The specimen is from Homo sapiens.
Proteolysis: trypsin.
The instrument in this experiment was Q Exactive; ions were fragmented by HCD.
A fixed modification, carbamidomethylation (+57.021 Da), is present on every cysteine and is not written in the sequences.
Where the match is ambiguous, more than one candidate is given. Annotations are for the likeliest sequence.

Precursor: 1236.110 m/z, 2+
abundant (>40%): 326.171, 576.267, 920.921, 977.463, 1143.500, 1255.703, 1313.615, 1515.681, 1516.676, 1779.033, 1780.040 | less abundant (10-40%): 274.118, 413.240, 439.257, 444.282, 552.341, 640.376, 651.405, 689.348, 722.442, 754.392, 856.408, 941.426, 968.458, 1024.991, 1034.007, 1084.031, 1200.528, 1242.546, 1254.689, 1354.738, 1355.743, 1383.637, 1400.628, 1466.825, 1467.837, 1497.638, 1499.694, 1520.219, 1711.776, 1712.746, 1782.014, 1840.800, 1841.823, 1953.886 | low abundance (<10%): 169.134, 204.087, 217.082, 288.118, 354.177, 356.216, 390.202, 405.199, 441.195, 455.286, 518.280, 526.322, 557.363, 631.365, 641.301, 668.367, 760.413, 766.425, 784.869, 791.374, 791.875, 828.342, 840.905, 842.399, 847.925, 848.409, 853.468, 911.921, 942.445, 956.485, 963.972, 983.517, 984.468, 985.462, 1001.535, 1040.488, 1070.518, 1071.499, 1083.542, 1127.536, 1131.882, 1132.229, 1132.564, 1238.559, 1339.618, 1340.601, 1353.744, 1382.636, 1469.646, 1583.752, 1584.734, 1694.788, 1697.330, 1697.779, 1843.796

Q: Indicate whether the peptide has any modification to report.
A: No modification to report.

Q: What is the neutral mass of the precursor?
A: In daltons, 2470.205, from (m/z − 1.00728) × 2.

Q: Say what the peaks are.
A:
y4	405.199
y5 +L	518.280
y6 +L	631.365
y7 +E	760.413
b2 +SW	274.118
b8	984.468
b9 +S	1071.499
b10 +E	1200.528
b11 +L	1313.615
b12 +S	1400.628
b13 +D	1515.681
b15 +PV	1711.776
b15++	856.408
b16++ +E	920.921
b17 +L	1953.886
b17++	977.463
b18++ +L	1034.007
b19++ +V	1083.542
y2-H2O	217.082
y3-H2O	288.118
b12-H2O	1382.636
b13-H2O	1497.638
b16-H2O++	911.921
b17-H2O++	968.458
b18-H2O++	1024.991
int. PVE	326.171
int. ELL	356.216
int. LVAE	413.240
int. PVEL	439.257
int. DPVE	441.195
int. VELL	455.286
int. PVELL	552.341
int. PVELLV	651.405
b12-H2O iso1	1383.637
b13 iso1	1516.676

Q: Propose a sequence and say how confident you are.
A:
1. SWVPHTFESELSDPVELLVAES (very strong, 99%)

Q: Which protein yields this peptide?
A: Alpha-1B-glycoprotein (A1BG, P04217), residues 474 to 495.

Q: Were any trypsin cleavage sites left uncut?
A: No site was missed.

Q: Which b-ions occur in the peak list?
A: b2, b8, b9, b10, b11, b12, b13, b15, b16, b17, b18 and b19.